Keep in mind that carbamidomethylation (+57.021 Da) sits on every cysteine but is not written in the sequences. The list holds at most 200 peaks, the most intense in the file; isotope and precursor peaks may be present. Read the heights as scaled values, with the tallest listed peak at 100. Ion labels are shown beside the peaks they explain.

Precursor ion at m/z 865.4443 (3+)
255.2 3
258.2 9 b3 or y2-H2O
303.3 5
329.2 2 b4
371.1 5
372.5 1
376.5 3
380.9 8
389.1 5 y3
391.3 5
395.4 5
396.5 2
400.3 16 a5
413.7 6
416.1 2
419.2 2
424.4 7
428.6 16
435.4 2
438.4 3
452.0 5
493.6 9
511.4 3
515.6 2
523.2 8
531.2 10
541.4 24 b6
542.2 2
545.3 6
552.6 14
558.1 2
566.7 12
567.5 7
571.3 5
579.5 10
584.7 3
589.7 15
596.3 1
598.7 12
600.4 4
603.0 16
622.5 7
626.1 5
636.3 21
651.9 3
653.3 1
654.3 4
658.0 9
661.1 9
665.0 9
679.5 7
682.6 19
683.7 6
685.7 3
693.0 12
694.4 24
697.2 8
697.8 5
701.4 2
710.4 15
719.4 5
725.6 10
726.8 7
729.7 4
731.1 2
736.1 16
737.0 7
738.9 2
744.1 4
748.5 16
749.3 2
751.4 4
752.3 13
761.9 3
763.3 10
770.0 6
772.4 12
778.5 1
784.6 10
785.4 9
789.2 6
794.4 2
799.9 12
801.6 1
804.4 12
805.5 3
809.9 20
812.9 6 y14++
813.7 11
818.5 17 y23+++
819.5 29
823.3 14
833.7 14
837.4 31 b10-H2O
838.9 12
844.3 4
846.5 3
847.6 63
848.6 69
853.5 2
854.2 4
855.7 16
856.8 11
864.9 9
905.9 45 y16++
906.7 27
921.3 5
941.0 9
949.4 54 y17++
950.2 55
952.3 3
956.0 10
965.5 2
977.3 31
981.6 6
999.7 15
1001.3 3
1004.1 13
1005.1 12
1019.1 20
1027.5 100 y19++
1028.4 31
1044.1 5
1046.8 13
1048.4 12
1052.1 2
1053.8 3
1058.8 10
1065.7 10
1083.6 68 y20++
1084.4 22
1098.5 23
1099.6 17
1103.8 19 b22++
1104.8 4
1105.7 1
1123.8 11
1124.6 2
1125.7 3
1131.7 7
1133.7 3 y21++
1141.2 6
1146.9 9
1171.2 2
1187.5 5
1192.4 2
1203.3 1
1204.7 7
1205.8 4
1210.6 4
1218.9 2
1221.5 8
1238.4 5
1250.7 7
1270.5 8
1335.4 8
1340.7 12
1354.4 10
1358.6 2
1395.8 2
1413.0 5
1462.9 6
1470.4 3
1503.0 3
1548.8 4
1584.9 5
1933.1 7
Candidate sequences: {"AADAVLGVSADSIEALHDLVEEIEK": 0.90}
PTMs: none; Precursor error: -0.5 ppm; Cleavages seen: 8 of 24; Order not fixed by the main ion series: D3-A4, G7-V8, A10-D11, S12-E22, I23-K25

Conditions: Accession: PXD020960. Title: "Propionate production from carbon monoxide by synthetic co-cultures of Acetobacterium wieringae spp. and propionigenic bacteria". Species listed for the study: Acetobacterium wieringae and Anaerotignum neopropionicum DSM 3847. Sample conditions: strain: Acetobacterium wieringae strain JM + Anaerotignum neopropionicum DSM 3847; material: cell pellet; treatment: carbon monoxide with 20 mM acetate; medium: basal medium with 1 mM formate, 0.1 g/L yeast extract, 20 mM acetate, CO/N2/CO2 (50:30:20) headspace; time: day 4; extract: SDS lysate, in-gel trypsin digest; fraction: gel slice 2. Digestion enzyme: trypsin. MS2 spectra: CID, acquired on LTQ Orbitrap. Fragment tolerance: 0.5 m/z.